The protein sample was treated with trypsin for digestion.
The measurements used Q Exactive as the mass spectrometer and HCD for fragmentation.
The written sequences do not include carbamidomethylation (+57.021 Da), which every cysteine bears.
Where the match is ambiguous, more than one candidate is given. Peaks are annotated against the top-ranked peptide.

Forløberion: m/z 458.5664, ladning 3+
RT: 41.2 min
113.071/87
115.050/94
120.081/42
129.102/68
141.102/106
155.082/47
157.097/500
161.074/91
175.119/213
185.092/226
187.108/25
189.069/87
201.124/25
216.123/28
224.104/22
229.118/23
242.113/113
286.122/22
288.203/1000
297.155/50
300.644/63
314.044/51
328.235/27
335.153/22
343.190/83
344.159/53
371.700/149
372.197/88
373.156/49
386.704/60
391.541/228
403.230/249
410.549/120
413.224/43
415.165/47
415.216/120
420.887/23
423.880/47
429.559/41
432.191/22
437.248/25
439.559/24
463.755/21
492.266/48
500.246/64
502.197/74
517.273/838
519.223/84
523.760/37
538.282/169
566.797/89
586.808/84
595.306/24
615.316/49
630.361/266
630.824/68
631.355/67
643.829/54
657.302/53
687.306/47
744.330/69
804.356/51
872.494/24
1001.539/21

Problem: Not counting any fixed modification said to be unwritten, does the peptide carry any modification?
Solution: Yes. What should be reported: a diglycine remnant of ubiquitin on K6.

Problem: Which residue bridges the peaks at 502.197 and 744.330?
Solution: The spacing of 242.133 matches lysine (K) with a diglycine remnant of ubiquitin, whose residue mass is 242.138.

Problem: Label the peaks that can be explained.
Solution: y1 +R (175.119) | y2 +L (288.203) | y3 +D (403.230) | y4 +N (517.273) | y5 +I (630.361) | y6 +K(gg) (872.494) | y7 +E (1001.539) | y8²⁺ +M (566.797) | y9²⁺ +G (595.306) | y10²⁺ +P (643.829) | y10³⁺ (429.559) | b2 +SP (185.092) | b3 +G (242.113) | b4 +M (373.156) | b5 +E (502.197) | b6 +K(gg) (744.330) | y4-NH3 (500.246) | y7-H2O²⁺ (492.266) | b3-H2O (224.104) | a2 (157.097) | int. PG (155.082) | int. GM-CO (161.074) | int. GM (189.069) | int. DL-CO (201.124) | int. DL (229.118) | int. PGM (286.122) | int. PGME (415.165) | int. PGMEK(gg) (657.302)

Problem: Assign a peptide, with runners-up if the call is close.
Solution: {"SPGMEK(gg)INDLR": "90%", "SPGMEK(gg)LNDLR": "10%"}